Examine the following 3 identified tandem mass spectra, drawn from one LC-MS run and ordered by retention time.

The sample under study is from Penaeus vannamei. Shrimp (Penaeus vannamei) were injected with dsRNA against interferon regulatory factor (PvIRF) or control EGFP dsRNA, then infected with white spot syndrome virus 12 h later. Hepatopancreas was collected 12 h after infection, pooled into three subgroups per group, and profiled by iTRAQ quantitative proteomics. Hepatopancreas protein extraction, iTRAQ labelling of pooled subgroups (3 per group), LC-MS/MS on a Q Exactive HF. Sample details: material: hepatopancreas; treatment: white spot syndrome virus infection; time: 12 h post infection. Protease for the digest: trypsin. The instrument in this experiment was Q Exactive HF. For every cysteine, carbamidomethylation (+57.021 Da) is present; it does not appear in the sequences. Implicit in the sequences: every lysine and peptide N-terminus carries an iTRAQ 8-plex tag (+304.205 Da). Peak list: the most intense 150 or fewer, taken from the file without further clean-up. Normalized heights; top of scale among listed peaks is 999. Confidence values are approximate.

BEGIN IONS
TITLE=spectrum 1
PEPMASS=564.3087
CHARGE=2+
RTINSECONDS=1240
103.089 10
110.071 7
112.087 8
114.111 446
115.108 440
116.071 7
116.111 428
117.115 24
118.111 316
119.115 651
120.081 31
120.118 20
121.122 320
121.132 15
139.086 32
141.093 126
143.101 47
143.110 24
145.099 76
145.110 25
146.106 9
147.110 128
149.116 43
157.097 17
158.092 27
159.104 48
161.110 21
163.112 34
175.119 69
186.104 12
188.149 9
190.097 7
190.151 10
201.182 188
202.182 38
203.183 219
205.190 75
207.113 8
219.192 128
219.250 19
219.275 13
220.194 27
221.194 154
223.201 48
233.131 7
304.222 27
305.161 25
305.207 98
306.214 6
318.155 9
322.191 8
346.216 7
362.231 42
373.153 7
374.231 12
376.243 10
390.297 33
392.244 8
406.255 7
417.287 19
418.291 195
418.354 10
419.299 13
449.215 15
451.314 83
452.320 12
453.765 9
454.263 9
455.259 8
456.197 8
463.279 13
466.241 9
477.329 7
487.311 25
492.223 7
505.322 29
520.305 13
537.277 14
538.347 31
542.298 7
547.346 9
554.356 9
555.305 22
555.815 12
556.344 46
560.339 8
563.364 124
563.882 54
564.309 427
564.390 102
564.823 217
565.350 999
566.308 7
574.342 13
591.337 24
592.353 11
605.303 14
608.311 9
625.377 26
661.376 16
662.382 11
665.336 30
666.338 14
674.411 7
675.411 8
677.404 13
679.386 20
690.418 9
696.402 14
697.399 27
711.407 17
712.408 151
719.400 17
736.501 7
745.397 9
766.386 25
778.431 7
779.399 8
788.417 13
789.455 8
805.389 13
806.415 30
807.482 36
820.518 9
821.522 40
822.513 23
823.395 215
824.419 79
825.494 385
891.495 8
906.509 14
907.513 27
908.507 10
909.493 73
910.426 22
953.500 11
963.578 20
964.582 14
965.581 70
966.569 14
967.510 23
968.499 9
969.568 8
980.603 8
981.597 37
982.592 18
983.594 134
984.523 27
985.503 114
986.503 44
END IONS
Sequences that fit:
- GTGAAGSFR | 90%
Peak assignments:
ion	m/z
immonium R-NH3	112.087
reporter	114.111
reporter	115.108
reporter	116.111
reporter	117.115
reporter	118.111
reporter	119.115
reporter	120.118
reporter	121.122
y1-NH3	158.092
y1	175.119
y2-NH3	305.161
y2	322.191
b1	362.231
y4-NH3	449.215
b2	463.279
y4	466.241
b3	520.305
y5	537.277
parent-H2O²⁺	555.305
parent²⁺	564.309
b4	591.337
y6	608.311
y7	665.336
y7 M+1	666.338
b6	719.400
y8	766.386
a7	778.431
b7-H2O	788.417
b7	806.415
b8	953.500

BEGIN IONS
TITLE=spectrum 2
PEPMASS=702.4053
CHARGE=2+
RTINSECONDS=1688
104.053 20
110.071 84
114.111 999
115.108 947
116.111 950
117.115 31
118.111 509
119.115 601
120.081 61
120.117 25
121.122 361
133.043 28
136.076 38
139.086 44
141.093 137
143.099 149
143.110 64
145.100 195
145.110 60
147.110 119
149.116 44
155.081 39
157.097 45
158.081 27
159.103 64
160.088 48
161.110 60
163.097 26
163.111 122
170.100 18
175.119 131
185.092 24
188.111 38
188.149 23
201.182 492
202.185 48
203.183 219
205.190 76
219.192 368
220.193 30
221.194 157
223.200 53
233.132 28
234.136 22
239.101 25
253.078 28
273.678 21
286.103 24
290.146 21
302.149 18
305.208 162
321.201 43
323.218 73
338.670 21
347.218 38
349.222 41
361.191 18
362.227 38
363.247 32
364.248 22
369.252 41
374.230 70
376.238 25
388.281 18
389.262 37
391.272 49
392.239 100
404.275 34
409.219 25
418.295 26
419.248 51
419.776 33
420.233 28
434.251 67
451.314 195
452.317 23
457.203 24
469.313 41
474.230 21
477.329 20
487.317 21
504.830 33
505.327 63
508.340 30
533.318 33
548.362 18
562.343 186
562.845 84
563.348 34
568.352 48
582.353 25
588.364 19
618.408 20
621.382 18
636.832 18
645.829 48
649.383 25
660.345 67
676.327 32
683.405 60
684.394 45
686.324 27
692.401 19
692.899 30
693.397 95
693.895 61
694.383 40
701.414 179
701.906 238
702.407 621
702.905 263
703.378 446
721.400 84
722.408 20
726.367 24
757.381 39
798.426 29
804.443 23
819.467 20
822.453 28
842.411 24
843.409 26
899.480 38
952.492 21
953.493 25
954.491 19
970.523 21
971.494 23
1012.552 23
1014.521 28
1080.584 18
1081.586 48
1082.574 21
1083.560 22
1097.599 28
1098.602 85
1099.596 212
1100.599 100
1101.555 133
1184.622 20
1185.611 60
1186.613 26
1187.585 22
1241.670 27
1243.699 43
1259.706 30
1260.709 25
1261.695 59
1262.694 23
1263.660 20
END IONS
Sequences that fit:
- SLTDTMK | 90%
Peak assignments:
ion	m/z
immonium M	104.053
reporter	114.111
reporter	115.108
reporter	116.111
reporter	117.115
reporter	118.111
reporter	119.115
reporter	120.117
reporter	121.122
b1	392.239
y1	451.314
y1 M+1	452.317
a2	477.329
b2-H2O	487.317
b2	505.327
y2	582.353
b3-H2O	588.364
y3	683.405
parent-H2O²⁺	693.397
parent-H2O²⁺ M+1	693.895
b4	721.400
b4 M+1	722.408
y4	798.426
b5-H2O	804.443
b5	822.453
y5	899.480
b6	953.493
b6 M+1	954.491
y6	1012.552

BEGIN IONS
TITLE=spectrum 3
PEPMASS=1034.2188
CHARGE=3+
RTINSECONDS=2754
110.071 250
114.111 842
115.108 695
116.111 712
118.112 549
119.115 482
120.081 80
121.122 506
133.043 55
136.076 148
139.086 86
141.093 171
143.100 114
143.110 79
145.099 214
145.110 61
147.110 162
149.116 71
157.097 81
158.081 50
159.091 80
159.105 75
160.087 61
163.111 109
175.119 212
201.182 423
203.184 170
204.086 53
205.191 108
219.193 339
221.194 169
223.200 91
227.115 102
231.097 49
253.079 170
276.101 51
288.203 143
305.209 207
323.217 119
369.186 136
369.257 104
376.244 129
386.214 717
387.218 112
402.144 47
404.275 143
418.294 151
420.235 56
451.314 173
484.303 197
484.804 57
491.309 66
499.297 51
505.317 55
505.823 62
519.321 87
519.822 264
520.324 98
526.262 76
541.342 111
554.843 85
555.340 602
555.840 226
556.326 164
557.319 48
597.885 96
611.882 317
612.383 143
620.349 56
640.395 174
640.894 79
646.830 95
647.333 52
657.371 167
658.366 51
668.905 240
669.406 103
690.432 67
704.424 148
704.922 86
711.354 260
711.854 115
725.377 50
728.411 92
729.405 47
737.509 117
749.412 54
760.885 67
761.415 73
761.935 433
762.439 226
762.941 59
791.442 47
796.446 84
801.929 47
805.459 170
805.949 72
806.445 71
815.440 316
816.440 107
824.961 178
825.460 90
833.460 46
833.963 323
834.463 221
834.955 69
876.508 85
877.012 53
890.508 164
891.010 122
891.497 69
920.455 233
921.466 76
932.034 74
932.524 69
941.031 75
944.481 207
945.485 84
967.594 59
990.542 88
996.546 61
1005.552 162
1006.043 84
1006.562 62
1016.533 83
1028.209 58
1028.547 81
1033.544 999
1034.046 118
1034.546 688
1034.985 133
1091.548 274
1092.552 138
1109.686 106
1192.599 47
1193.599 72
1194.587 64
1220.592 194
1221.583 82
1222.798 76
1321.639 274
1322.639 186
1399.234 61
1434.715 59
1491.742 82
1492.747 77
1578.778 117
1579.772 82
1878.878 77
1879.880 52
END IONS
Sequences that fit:
- KTEAALGGADSGLTEFESATGIPNR | 99%
Peak assignments:
ion	m/z
reporter	114.111
reporter	115.108
reporter	116.111
reporter	118.112
reporter	119.115
reporter	121.122
y1	175.119
int TE	231.097
y3-NH3	369.186
b1²⁺	369.257
y3	386.214
y3 M+1	387.218
b3²⁺	484.303
b3²⁺ M+1	484.804
y4	499.297
b4²⁺	519.822
b4²⁺ M+1	520.324
b5²⁺	555.340
b5²⁺ M+1	555.840
y5	556.326
b6²⁺	611.882
b6²⁺ M+1	612.383
b7²⁺	640.395
b7²⁺ M+1	640.894
y6	657.371
b8²⁺	668.905
b8²⁺ M+1	669.406
b9²⁺	704.424
b9²⁺ M+1	704.922
y7	728.411
b1	737.509
b10²⁺	761.935
b10²⁺ M+1	762.439
b10²⁺ M+2	762.941
b11-H2O²⁺	796.446
b11²⁺	805.459
y8	815.440
y8 M+1	816.440
b12-H2O²⁺	824.961
b12-H2O²⁺ M+1	825.460
b12²⁺	833.963
b12²⁺ M+1	834.463
b13²⁺	890.508
b13²⁺ M+1	891.010
b14-H2O²⁺	932.034
b14-NH3²⁺	932.524
b14²⁺	941.031
y9	944.481
y9 M+1	945.485
b3	967.594
b15-H2O²⁺	996.546
b15²⁺	1005.552
parent-H2O³⁺	1028.209
parent-H2O³⁺ M+1	1028.547
y10	1091.548
y10 M+1	1092.552
b5	1109.686
y11	1220.592
y12	1321.639
y12 M+1	1322.639
y13	1434.715
y14	1491.742
y14 M+1	1492.747
y15	1578.778
y15 M+1	1579.772
y19	1878.878
y19 M+1	1879.880